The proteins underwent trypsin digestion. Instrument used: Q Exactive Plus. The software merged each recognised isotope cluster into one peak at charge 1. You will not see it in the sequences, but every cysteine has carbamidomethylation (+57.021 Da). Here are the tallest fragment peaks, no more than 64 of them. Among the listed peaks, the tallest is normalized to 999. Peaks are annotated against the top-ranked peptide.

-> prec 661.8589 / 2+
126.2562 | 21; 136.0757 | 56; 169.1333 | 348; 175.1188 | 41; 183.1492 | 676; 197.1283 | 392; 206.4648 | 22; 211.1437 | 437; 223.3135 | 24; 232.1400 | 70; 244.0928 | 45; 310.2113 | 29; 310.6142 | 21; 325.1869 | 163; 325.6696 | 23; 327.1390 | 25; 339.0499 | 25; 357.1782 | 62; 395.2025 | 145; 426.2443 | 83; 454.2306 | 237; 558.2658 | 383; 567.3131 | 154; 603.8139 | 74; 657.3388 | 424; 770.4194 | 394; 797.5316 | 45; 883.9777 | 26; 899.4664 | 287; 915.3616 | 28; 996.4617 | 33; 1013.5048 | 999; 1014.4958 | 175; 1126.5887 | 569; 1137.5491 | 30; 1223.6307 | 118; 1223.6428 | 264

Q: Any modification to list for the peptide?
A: No modifications to list.

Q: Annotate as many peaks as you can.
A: y1 +R (175.1188) | y2 +G (232.1400) | y3 +Y (395.2025) | y4 +Y (558.2658) | y5 +V (657.3388) | y6 +L (770.4194) | y7 +E (899.4664) | y8 +N (1013.5048) | y9 +L (1126.5887) | y10 +P (1223.6428) | b2 +VP (197.1283) | b3 +L (310.2113) | y10-NH3++ (603.8139) | a2 (169.1333) | int. PL-CO (183.1492) | int. PL (211.1437) | int. NE (244.0928) | int. PLN (325.1869) | int. LNE (357.1782) | int. PLNE (454.2306) | int. PLNEL (567.3131) | Imm-Y (136.0757)

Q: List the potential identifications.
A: VPLNELVYYGR [high]

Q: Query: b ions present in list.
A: b2 and b3.

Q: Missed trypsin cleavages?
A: Count: 0.

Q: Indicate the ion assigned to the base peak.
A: The signal at m/z 1013.5048 corresponds to y8, namely the last 8 residues (NELVYYGR), charge 1+.

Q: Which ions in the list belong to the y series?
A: y1, y2, y3, y4, y5, y6, y7, y8, y9 and y10.